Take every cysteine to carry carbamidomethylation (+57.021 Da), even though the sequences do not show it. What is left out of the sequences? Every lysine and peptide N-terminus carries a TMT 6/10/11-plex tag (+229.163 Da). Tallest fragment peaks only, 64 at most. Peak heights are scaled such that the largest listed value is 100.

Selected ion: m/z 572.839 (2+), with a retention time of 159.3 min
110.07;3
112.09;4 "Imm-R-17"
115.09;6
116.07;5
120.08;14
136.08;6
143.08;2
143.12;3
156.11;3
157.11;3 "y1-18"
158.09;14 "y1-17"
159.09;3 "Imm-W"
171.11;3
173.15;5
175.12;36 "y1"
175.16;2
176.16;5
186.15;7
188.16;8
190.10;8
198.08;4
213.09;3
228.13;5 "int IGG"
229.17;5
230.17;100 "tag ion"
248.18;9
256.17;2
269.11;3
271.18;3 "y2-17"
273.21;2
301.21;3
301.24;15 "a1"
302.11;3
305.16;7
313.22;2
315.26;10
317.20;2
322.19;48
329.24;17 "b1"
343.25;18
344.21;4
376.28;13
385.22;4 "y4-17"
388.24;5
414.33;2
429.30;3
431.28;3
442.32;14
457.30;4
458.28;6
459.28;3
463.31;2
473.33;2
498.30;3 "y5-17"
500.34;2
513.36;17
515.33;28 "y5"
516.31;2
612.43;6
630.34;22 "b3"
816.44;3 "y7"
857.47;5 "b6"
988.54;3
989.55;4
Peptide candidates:
  VWDIGGLR [highly likely]
Elemental formula: C50[13C]4H86N13[15N]O13
Calculated monoisotopic mass: 1143.6603 Da
Cleavages seen: 4 of 7
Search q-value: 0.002

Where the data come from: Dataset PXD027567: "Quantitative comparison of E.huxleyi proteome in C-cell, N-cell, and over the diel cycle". The origin of the sample is Emiliania huxleyi. Digestion: trypsin. Instrument: Q Exactive HF (fragmentation by HCD).